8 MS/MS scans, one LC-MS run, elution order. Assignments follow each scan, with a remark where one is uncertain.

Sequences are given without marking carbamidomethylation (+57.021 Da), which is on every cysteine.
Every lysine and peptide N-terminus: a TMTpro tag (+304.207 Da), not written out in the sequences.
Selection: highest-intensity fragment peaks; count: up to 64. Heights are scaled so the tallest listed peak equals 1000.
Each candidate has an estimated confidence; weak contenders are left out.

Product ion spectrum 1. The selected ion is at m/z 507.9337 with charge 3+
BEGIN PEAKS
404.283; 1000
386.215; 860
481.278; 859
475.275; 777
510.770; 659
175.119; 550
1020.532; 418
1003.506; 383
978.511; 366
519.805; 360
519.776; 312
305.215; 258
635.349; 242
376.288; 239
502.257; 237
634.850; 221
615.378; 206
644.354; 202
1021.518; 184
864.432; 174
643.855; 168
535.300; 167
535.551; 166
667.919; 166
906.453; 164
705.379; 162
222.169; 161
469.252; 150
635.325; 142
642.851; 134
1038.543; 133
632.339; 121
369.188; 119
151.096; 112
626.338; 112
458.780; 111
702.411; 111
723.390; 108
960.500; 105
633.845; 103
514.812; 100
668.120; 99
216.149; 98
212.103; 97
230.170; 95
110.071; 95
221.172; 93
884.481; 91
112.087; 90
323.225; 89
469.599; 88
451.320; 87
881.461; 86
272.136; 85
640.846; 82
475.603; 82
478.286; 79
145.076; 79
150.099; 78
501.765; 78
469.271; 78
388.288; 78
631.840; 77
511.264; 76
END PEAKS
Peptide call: VPGGSPRT[+79.9663]PNR
ID confidence: 98%
Could also be: nothing close
Fragment annotation: 175.119 = y1, 386.215 = y3, 404.283 = b1, 615.378 = b4, 702.411 = b5, 478.286 = b7++, 272.136 = y2-NH3, 369.188 = y3-NH3, 469.252 = y4-H3PO4, 1020.532 = y10-H3PO4, 510.770 = y10-H3PO4++, 519.805 = b8-H3PO4++, 376.288 = a1, 475.275 = parent-H3PO4+++, 502.257 = parent-NH3+++, 212.103 = internal PN, 112.087 = R-NH3 immonium, 305.215 = cleaved tag

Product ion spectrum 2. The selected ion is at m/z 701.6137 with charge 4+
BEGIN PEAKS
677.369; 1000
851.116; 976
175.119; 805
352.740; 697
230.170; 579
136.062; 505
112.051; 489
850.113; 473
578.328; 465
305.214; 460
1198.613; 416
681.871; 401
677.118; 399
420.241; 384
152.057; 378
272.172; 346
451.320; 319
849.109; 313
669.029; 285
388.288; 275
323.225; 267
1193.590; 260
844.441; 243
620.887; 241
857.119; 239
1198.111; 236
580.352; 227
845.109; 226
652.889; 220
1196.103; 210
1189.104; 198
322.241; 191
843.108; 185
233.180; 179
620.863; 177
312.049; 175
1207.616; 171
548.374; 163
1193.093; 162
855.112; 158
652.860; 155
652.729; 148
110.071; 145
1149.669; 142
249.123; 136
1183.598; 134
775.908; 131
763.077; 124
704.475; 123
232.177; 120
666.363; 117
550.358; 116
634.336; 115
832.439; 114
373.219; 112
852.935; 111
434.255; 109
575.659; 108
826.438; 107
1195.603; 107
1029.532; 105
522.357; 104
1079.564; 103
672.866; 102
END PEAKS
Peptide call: DSKTDSTESSGTQS[+79.9663]PKR
ID confidence: 60%
Could also be: DSKTDSTES[+79.9663]SGTQSPKR (10%); DSKTDSTESS[+79.9663]GTQSPKR (10%); anything else (20%)
Fragment annotation, assuming the first: 175.119 = y1, 704.475 = y3, 352.740 = y3++, 420.241 = b1, 578.328 = b5++, 681.871 = y10-H3PO4++, 775.908 = y12-H3PO4++, 1183.598 = y16-H2O++, 677.118 = parent-H3PO4++++, 305.214 = cleaved tag, 677.369 = parent-H3PO4++++ M+1

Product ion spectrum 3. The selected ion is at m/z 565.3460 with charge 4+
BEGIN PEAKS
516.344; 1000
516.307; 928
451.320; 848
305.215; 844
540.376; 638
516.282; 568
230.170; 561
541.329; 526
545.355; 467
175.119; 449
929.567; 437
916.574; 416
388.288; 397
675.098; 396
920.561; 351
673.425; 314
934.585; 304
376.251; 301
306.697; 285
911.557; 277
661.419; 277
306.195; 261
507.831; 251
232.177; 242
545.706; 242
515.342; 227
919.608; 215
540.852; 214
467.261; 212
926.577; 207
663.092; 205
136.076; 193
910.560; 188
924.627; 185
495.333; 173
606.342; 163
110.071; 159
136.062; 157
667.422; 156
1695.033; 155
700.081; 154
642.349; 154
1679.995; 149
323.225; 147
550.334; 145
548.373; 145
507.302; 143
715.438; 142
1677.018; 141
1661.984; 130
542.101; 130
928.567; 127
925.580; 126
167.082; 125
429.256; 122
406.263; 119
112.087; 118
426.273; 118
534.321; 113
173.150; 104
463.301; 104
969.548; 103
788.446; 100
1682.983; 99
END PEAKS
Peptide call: TKSSS[+79.9663]PVKK
ID confidence: 75%
Could also be: TKSS[+79.9663]SPVKK (15%)
Fragment annotation, assuming the first: 451.320 = y1, 540.376 = y4++, 406.263 = b1, 463.301 = b3++, 541.329 = b5-H3PO4++, 540.852 = parent-H3PO4++++, 305.215 = cleaved tag

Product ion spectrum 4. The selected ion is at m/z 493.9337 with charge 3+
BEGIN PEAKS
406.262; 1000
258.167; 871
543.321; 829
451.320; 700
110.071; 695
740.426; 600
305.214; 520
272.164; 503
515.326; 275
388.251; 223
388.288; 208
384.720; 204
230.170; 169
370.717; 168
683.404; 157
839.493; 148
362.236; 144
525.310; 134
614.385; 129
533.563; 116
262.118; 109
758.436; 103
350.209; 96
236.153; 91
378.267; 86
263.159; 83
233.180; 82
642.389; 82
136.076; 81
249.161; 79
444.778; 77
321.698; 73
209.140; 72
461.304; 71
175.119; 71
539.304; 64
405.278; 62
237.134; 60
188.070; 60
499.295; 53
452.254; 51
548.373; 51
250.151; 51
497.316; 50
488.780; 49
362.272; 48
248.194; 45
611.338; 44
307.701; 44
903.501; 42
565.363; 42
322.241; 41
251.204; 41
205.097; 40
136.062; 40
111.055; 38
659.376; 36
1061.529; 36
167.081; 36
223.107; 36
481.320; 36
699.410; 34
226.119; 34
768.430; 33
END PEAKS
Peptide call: THVGS[+79.9663]YK
ID confidence: 99%
Could also be: nothing close
Fragment annotation: 451.320 = y1, 614.385 = y2, 406.262 = b1, 543.321 = b2, 272.164 = b2++, 642.389 = b3, 321.698 = b3++, 699.410 = b4, 350.209 = b4++, 683.404 = y3-H3PO4, 740.426 = y4-H3PO4, 370.717 = y4-H3PO4++, 839.493 = y5-H3PO4, 488.780 = y6-H3PO4++, 525.310 = b2-H2O, 263.159 = b2-H2O++, 768.430 = b5-H3PO4, 384.720 = b5-H3PO4++, 378.267 = a1, 515.326 = a2, 209.140 = internal HV-CO, 237.134 = internal HV, 110.071 = H immonium, 136.076 = Y immonium, 305.214 = cleaved tag

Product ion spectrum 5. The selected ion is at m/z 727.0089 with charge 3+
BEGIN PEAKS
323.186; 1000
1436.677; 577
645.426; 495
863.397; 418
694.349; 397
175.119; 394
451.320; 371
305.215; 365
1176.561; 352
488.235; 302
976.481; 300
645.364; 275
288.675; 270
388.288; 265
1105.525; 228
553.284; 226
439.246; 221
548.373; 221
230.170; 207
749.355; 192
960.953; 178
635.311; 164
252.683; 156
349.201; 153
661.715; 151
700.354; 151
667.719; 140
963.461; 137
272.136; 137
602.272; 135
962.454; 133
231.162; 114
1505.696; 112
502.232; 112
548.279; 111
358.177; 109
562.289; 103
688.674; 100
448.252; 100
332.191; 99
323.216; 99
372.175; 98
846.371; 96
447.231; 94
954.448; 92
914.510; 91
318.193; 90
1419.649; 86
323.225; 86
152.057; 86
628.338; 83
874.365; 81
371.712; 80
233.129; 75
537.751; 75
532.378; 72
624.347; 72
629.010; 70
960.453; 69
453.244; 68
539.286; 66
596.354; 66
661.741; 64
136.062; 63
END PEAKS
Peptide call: RDS[+79.9663]PYAEINNSTSANR
ID confidence: 99%
Could also be: nothing close
Fragment annotation: 175.119 = y1, 447.231 = y4, 548.279 = y5, 635.311 = y6, 749.355 = y7, 863.397 = y8, 976.481 = y9, 1105.525 = y10, 1176.561 = y11, 1436.677 = y13, 231.162 = b1++, 288.675 = b2++, 372.175 = b3++, 502.232 = b5++, 537.751 = b6++, 602.272 = b7++, 272.136 = y2-NH3, 846.371 = y8-NH3, 1419.649 = y13-NH3, 1505.696 = y14-H3PO4, 645.364 = b3-H3PO4, 323.186 = b3-H3PO4++, 371.712 = b4-H3PO4++, 453.244 = b5-H3PO4++, 553.284 = b7-H3PO4++, 694.349 = parent-H3PO4+++, 305.215 = cleaved tag

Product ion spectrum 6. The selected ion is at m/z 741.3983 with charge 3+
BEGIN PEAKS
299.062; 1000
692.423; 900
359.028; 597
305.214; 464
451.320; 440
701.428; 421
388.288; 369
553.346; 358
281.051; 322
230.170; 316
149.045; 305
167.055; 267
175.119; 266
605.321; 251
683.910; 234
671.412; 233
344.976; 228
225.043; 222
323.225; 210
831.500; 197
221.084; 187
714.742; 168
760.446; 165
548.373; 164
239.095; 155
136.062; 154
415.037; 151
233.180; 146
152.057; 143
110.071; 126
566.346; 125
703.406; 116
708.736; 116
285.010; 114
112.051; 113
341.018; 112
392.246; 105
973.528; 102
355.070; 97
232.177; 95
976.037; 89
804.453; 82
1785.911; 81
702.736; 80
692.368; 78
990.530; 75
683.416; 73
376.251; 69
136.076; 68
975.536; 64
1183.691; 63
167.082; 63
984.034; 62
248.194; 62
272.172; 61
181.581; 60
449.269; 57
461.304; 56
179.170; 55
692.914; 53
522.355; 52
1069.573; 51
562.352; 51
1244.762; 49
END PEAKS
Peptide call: SGSS[+79.9663]PKWTHDK
ID confidence: 75%
Could also be: SGS[+79.9663]SPKWTHDK (15%)
Fragment annotation, assuming the first: 451.320 = y1, 566.346 = y2, 703.406 = y3, 804.453 = y4, 990.530 = y5, 760.446 = y7++, 392.246 = b1, 449.269 = b2, 605.321 = b4-H3PO4, 708.736 = parent-H3PO4+++, 110.071 = H immonium, 305.214 = cleaved tag

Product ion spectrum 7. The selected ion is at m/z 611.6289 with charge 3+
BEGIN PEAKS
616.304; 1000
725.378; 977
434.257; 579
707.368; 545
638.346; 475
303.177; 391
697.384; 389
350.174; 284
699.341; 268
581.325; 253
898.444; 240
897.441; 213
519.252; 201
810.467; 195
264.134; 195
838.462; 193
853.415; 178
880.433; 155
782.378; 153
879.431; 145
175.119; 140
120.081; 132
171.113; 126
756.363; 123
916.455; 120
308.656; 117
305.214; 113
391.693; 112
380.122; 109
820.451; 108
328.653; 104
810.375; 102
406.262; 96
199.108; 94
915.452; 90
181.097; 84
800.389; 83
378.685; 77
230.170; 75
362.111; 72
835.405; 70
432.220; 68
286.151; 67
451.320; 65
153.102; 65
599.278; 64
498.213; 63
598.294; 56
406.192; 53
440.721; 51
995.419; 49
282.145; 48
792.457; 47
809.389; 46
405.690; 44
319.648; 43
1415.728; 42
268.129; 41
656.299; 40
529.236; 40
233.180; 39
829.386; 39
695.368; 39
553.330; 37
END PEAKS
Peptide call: EFGSLPTT[+79.9663]PSEQR
ID confidence: 98%
Could also be: nothing close
Fragment annotation: 175.119 = y1, 303.177 = y2, 432.220 = y3, 519.252 = y4, 616.304 = y5, 308.656 = y5++, 995.419 = y8, 498.213 = y8++, 434.257 = b1, 581.325 = b2, 638.346 = b3, 725.378 = b4, 838.462 = b5, 286.151 = y2-NH3, 598.294 = y5-H2O, 599.278 = y5-NH3, 699.341 = y6-H3PO4, 350.174 = y6-H3PO4++, 800.389 = y7-H3PO4, 897.441 = y8-H3PO4, 707.368 = b4-H2O, 820.451 = b5-H2O, 406.262 = a1, 553.330 = a2, 697.384 = a4, 810.467 = a5, 171.113 = internal PT-CO, 181.097 = internal PT-H2O, 199.108 = internal PT, 362.111 = internal PTT[+79.9663]-H2O, 380.122 = internal PTT[+79.9663], 120.081 = F immonium, 305.214 = cleaved tag, 898.444 = y8-H3PO4 M+1

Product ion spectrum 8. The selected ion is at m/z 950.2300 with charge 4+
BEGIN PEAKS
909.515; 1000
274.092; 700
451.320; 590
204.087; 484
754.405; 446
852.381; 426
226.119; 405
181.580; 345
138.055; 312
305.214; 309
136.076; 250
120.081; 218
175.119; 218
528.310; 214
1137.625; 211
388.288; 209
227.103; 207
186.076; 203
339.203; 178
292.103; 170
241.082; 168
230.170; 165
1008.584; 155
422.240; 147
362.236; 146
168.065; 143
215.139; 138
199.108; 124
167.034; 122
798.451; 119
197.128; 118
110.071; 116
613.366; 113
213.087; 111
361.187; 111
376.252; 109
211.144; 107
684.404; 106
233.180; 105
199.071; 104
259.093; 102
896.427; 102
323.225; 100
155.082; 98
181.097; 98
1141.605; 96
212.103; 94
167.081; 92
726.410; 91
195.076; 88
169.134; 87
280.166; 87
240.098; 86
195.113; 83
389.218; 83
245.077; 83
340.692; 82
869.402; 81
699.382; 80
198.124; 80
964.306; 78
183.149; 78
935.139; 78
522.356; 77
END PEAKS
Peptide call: GPS[+79.9663]PEPPPS[+79.9663]PLQVPTYPQLTLEVPQAPEVLR
ID confidence: 70%
Could also be: GPS[+79.9663]PEPPPSPLQVPTY[+79.9663]PQLTLEVPQAPEVLR (5%); GPS[+79.9663]PEPPPSPLQVPT[+79.9663]YPQLTLEVPQAPEVLR (5%); GPS[+79.9663]PEPPPSPLQVPTYPQLT[+79.9663]LEVPQAPEVLR (5%)
Fragment annotation, assuming the first: 175.119 = y1, 613.366 = y5, 684.404 = y6, 909.515 = y8, 1008.584 = y9, 1137.625 = y10, 362.236 = b1, 852.381 = b5, 528.310 = b3-H3PO4, 754.405 = b5-H3PO4, 339.203 = internal PLQ, 136.076 = Y immonium, 305.214 = cleaved tag

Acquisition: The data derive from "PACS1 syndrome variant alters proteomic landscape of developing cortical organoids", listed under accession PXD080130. Derived from Homo sapiens. Sample details: material: cortical organoids. Enzyme: trypsin. MS instrument: Orbitrap Fusion Lumos | fragmentation: HCD.